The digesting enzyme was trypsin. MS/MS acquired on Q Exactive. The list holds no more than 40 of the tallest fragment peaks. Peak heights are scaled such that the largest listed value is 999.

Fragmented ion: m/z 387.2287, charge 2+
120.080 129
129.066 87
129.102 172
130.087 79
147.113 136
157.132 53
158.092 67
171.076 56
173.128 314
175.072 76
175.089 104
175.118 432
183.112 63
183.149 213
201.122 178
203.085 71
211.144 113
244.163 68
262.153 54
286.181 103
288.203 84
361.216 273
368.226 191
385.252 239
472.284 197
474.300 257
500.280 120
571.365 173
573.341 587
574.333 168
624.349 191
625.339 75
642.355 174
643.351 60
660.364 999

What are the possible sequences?
ISTSPIR
Assignment confidence: confident

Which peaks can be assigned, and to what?
660.364 y6 | 573.341 y5 | 175.118 y1 | 173.128 a2 | 385.252 y3 | 183.149 internal PI-CO | 472.284 y4 | 368.226 y3-NH3 | 201.122 b2 | 642.355 y6-H2O | 211.144 internal PI | 288.203 y2 | 158.092 y1-NH3 | 183.112 b2-H2O | 643.351 y6-NH3